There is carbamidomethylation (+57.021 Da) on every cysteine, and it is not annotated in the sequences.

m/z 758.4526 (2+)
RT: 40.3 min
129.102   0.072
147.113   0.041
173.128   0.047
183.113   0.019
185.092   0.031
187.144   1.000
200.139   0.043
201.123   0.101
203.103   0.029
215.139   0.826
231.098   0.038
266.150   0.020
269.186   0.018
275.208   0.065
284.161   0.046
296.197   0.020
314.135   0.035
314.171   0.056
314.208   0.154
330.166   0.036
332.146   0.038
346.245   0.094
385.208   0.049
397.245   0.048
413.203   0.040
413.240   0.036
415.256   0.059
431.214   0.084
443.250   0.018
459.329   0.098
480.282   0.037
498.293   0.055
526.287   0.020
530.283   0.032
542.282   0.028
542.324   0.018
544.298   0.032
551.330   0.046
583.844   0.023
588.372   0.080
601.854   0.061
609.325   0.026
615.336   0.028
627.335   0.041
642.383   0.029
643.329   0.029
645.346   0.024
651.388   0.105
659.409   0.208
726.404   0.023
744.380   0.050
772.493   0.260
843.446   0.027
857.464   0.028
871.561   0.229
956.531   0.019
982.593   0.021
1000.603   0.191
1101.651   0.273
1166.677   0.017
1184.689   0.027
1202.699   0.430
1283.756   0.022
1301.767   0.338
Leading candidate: TIVTTEVIAEIAKK (near certain)
Modifications: none; Chemical formula: C68H122N16O22; Bonds covered: 12 of 13; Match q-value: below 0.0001; Stretches of unproven order: T1-I2
Peak assignments: 147.113 = y1, 275.208 = y2, 346.245 = y3, 459.329 = y4, 588.372 = y5, 659.409 = y6, 772.493 = y7, 871.561 = y8, 1000.603 = y9, 1101.651 = y10, 551.330 = y10^2+, 1202.699 = y11, 601.854 = y11^2+, 1301.767 = y12, 651.388 = y12^2+, 215.139 = b2, 314.208 = b3, 415.256 = b4, 645.346 = b6, 129.102 = y1-18, 642.383 = y6-17, 982.593 = y9-18, 542.324 = y10-18^2+, 1184.689 = y11-18, 1283.756 = y12-18, 296.197 = b3-18, 397.245 = b4-18, 498.293 = b5-18, 627.335 = b6-18, 726.404 = b7-18, 187.144 = a2, 173.128 = internal VT-28, 183.113 = internal VT-18, 185.092 = internal TT-18, 200.139 = internal AK, 201.123 = internal VT, 203.103 = internal TT, 231.098 = internal TE, 314.135 = internal TTE-18, 314.171 = internal IAE, 330.166 = internal TEV, 332.146 = internal TTE, 385.208 = internal AEIA, 413.240 = internal EVIA, 431.214 = internal VTTE, 443.250 = internal TEVI

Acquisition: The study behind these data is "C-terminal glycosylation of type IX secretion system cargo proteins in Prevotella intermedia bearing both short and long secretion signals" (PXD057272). The sample was sourced from Prevotella intermedia ATCC 25611 = DSM 20706. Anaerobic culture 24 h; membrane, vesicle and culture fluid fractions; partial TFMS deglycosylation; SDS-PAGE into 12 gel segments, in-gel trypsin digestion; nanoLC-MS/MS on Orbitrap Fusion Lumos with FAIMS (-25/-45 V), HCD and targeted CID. enzyme=trypsin. The peptides were measured on Orbitrap Fusion Lumos.